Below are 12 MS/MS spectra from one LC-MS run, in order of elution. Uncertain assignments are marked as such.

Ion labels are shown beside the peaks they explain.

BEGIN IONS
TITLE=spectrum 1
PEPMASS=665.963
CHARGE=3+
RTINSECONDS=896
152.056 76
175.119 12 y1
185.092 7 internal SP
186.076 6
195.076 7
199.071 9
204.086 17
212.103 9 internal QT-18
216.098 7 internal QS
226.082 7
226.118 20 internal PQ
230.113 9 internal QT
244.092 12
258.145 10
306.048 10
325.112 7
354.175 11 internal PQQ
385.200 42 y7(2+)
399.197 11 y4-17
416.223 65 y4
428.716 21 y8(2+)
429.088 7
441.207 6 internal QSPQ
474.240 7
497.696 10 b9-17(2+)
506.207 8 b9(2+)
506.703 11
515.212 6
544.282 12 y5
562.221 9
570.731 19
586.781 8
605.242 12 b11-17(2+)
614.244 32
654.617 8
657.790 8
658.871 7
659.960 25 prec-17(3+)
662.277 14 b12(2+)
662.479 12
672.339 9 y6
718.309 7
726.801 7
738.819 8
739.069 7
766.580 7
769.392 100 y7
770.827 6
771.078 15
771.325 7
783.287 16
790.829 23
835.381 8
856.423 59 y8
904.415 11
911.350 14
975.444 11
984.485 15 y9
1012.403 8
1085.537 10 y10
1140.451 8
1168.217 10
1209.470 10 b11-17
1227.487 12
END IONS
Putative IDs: {"AQHNDSEQTQSPQQPGSR at M+1": "probable, 90%"}
Modified residues: none

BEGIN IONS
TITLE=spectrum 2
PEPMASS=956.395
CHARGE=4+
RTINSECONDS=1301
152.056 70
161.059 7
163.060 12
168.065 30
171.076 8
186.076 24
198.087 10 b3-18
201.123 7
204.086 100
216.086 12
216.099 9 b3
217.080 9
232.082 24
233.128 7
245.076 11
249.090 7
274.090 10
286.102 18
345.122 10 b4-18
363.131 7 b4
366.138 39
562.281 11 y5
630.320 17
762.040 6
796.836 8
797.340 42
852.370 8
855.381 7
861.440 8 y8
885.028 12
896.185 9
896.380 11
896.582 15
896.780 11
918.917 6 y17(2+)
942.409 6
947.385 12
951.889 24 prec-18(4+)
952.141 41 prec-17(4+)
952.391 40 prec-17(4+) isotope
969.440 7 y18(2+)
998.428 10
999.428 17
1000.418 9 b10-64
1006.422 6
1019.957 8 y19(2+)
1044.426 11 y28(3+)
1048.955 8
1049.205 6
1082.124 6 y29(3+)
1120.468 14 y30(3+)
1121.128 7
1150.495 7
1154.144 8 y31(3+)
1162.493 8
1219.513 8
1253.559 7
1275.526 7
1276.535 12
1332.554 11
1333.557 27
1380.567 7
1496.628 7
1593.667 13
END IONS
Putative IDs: {"GGTM[+15.9949]TDLDEQEDESMETTGKDEDENSTGNKGEQTK": "probable, 85%"}
Modified residues: oxidation on M4

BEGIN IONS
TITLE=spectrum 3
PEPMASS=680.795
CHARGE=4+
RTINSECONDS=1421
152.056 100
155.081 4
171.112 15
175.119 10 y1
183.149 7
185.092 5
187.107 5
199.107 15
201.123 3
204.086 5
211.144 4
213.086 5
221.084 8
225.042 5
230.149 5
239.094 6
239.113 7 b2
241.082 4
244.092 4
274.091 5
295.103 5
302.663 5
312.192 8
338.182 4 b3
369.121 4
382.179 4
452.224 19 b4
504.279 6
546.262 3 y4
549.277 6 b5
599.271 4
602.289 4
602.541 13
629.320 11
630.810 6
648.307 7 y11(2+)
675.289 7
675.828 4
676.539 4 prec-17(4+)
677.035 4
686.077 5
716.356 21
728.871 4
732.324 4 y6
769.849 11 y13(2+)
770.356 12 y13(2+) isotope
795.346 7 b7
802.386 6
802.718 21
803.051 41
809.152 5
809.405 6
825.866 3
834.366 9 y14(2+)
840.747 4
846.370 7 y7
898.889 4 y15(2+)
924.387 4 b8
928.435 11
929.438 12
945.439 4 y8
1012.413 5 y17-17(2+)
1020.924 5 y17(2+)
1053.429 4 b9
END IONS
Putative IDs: {"THVNPMDEEENEVNHVNGEQENR": "secure, 99%"}
Modified residues: none

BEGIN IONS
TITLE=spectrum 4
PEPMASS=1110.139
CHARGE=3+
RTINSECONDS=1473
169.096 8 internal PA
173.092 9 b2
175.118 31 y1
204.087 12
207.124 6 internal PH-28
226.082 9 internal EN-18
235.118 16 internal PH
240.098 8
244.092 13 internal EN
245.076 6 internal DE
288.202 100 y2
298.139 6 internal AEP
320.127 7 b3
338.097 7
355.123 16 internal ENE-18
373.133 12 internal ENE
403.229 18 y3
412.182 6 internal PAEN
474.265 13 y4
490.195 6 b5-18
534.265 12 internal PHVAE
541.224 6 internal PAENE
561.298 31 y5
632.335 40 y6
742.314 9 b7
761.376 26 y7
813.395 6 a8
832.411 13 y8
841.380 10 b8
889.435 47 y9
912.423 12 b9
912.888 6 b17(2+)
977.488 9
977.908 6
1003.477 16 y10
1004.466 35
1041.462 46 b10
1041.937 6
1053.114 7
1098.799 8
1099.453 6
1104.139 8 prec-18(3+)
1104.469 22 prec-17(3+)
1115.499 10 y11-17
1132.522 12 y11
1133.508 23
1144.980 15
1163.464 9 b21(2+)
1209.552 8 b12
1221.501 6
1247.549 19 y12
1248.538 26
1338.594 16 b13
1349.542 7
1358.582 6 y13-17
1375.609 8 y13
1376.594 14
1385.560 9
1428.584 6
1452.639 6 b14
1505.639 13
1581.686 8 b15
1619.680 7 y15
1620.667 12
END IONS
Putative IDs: {"TAM[+15.9949]STPHVAEPAENEQDEQDENGAEASADLR": "secure, 99%"}
Modified residues: oxidation on M3

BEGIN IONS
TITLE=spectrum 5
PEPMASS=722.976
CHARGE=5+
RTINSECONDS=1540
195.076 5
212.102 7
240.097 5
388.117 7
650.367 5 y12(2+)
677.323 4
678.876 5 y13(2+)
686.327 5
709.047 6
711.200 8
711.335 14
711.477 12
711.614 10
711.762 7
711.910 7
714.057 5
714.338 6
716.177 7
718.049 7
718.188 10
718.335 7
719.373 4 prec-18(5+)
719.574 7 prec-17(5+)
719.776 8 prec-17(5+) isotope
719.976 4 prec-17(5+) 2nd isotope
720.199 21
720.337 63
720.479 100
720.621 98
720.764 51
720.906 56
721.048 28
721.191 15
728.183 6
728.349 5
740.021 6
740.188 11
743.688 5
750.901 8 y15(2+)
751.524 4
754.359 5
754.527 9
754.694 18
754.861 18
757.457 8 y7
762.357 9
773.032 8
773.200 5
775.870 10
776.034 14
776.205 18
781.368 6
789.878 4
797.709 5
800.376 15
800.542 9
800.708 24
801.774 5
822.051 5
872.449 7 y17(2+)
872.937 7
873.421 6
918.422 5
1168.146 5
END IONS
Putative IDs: {"KPLVTGSKEPSITQGNTEDQGSGPSETKPVVSISR": "uncertain, 60%"}

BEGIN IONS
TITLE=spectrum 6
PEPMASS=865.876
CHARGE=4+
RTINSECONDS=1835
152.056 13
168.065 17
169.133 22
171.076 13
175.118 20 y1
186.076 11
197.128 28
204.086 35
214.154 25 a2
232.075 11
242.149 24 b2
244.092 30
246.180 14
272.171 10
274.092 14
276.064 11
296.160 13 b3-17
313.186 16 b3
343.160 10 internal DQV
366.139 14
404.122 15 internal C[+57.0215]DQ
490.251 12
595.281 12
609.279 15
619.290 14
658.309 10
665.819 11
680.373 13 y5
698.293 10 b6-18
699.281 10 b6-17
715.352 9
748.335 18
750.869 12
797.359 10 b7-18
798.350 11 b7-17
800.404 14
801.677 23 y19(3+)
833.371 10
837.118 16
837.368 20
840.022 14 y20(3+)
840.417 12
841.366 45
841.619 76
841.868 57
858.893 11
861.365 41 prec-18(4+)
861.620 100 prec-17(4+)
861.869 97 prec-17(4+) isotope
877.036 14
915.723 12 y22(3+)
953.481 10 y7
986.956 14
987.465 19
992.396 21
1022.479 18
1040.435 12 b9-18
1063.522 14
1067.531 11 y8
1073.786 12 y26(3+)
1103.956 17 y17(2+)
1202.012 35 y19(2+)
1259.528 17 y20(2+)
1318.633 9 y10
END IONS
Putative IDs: {"QLAC[+57.0215]DQVQDPVC[+57.0215]DTDHMEHNNLC[+57.0215]TLYQR": "probable, 90%"}
Modified residues: carbamidomethylation on C4, carbamidomethylation on C12 and carbamidomethylation on C23

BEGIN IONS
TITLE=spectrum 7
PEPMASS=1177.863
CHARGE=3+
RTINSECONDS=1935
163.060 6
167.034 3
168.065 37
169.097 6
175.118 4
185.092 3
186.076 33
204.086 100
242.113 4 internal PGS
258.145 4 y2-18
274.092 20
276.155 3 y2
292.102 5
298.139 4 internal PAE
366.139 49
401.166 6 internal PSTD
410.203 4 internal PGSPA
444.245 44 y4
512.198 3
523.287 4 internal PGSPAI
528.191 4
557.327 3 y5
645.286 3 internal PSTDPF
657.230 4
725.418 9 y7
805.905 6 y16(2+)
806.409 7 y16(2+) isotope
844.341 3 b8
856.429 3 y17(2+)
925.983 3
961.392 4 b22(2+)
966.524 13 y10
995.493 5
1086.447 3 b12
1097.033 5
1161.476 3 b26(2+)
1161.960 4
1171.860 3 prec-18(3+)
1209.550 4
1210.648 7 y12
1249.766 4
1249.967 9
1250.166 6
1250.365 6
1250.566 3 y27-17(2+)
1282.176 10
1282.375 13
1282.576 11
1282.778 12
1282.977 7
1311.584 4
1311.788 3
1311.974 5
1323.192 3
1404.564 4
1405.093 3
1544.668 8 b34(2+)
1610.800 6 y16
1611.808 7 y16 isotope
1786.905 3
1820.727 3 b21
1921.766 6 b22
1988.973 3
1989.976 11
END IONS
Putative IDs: {"DFC[+57.0215]VHGGAGGGAGSSGGSSSQTPSTDPFPGSPAIPAEK": "probable, 90%"}
Modified residues: carbamidomethylation on C3

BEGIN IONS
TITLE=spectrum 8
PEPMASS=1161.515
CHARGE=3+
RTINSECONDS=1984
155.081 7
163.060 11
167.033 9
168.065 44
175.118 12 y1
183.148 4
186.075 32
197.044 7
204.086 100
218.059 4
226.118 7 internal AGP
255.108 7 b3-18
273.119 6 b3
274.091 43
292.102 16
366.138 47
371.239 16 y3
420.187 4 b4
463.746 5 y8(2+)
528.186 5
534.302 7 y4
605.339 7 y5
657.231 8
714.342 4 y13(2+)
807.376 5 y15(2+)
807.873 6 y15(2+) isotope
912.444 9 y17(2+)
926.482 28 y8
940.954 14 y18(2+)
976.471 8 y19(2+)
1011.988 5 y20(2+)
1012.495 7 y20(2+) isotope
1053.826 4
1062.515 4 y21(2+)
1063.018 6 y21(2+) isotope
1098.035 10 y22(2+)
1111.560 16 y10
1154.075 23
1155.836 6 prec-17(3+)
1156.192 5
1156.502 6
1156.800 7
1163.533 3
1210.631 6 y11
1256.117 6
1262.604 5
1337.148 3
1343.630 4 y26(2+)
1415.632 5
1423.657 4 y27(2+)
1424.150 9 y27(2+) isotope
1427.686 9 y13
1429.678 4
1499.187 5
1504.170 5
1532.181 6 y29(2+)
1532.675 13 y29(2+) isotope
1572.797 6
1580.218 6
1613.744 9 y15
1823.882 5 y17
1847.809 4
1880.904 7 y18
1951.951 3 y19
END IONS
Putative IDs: {"GSQFGC[+57.0215]C[+57.0215]YDNVATAAGPLGEGC[+57.0215]VGQPSHAYPVR": "secure, 99%"}
Modified residues: carbamidomethylation on C6, carbamidomethylation on C7 and carbamidomethylation on C22

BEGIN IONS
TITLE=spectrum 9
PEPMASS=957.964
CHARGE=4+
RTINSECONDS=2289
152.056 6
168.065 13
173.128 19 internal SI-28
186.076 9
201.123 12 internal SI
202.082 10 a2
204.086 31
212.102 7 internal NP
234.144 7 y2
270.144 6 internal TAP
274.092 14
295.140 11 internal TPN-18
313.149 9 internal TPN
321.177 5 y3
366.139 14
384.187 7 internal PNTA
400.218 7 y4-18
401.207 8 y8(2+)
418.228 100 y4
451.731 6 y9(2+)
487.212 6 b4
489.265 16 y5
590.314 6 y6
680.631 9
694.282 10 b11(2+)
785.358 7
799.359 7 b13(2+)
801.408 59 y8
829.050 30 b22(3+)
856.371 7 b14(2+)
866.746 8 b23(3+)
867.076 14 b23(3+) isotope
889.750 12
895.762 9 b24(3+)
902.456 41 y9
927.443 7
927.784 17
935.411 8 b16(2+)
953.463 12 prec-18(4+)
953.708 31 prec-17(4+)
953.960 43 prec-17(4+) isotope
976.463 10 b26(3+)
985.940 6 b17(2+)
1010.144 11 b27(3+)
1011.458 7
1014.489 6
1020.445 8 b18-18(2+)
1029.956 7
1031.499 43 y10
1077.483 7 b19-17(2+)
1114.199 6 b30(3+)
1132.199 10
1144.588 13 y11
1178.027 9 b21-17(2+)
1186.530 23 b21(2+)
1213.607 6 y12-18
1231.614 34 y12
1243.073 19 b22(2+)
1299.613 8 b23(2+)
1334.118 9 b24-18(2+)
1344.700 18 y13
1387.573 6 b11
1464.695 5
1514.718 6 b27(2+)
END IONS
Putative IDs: {"DNKEQFMENHNPINSATSISNIISIETPNTAPSSK": "secure, 99%"}
Modified residues: none

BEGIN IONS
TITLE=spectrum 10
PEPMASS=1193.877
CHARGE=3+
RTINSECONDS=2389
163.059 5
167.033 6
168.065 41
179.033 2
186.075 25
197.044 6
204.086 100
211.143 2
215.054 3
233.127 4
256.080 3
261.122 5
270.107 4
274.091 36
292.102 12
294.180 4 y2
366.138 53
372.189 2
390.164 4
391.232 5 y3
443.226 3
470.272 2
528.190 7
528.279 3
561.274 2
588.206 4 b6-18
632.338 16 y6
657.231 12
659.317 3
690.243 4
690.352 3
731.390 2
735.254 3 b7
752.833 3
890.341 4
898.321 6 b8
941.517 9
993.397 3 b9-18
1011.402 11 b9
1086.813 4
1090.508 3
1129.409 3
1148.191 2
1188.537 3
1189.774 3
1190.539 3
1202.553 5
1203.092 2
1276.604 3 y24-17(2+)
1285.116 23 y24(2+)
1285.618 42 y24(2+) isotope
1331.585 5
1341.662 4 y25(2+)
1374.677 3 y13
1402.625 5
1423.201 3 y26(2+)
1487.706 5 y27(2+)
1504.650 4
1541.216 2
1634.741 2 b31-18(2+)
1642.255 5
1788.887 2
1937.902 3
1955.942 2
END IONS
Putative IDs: {"DGSC[+57.0215]SVEYIPYEAGTYSLNVTYGGHQVPGSPFK": "probable, 90%"}
Modified residues: carbamidomethylation on C4

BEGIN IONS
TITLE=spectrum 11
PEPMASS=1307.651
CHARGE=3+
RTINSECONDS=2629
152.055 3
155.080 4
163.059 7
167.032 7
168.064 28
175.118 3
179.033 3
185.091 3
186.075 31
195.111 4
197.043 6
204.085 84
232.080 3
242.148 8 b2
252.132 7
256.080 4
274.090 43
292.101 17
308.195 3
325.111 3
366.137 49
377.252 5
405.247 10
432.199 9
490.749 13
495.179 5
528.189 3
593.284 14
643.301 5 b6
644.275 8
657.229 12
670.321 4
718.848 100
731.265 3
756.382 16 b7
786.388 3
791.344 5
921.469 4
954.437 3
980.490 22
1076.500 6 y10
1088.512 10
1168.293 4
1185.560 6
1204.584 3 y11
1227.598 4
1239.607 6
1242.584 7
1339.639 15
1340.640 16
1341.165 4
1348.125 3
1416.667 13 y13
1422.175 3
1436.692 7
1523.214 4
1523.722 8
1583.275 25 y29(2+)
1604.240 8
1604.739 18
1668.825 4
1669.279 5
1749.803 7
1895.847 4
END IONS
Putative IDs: {"IQQDTGIPEEDQELLQEAGLALIPDKPATQC[+57.0215]ISDGK": "uncertain, 60%"}

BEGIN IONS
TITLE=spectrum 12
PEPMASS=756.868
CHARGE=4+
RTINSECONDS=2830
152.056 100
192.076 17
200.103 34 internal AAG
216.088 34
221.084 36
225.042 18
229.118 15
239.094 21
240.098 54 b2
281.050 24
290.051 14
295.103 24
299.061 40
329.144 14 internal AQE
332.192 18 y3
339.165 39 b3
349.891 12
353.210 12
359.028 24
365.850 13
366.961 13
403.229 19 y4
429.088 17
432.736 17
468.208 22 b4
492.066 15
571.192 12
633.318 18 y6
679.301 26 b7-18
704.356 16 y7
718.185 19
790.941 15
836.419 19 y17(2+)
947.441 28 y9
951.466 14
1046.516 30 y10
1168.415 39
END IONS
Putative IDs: {"[-17.0265]-QQVEGTAQEAVSAAGAAAQQVVDQATEAGQK": "probable, 90%"}
Modified residues: cyclisation to pyroglutamate on the N-terminus

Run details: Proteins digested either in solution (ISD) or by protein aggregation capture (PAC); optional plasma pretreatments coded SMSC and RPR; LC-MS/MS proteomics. Digest: trypsin. These are HCD spectra.